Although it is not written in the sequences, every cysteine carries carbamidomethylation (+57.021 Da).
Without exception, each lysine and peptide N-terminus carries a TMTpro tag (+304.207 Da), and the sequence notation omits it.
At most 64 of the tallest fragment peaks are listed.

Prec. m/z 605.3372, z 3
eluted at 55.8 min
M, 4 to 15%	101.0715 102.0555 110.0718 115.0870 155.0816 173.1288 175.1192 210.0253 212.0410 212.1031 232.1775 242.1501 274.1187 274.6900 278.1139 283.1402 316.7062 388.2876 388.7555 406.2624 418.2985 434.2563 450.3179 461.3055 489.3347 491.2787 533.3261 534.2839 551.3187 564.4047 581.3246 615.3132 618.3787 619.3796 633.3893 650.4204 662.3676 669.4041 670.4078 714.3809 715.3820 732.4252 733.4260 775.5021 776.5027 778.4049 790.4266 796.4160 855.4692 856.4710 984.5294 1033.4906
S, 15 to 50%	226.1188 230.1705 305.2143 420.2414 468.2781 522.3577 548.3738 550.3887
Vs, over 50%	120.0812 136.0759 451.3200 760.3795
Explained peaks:
451.3200  y1 +K
522.3577  y2 +A
650.4204  y3 +Q
662.3676  y10^2+
420.2414  b1 +D
491.2787  b2 +A
760.3795  b5 +DPG
633.3893  y3-17
1033.4906  b8-18
101.0715  imm. Q
120.0812  imm. F
305.2143  intact tag
Sequences that fit: {"DADPGFGSLQAK": 0.99}
Modifications: only the fixed ones; Formula: C68[13C]14H130N16[15N]4O25; Monoisotopic mass: 1812.9867 Da; Precursor error: +1.7 ppm; Intensity explained: 43%; Cleavages seen: 6 of 11; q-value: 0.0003; Source protein: Probable alpha,alpha-trehalose-phosphate synthase [UDP-forming] 7 (TPS7, Q9LMI0); Taxon: Arabidopsis thaliana; Order not shown by the fragments: D3-G5, F6-L9

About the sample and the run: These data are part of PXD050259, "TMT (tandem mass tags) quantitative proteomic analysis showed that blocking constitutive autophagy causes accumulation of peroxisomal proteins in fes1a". organism=Arabidopsis thaliana. Recorded for this sample: material: seedlings; medium: MS solid medium. Protease used: trypsin. These are HCD spectra acquired on Q Exactive HF.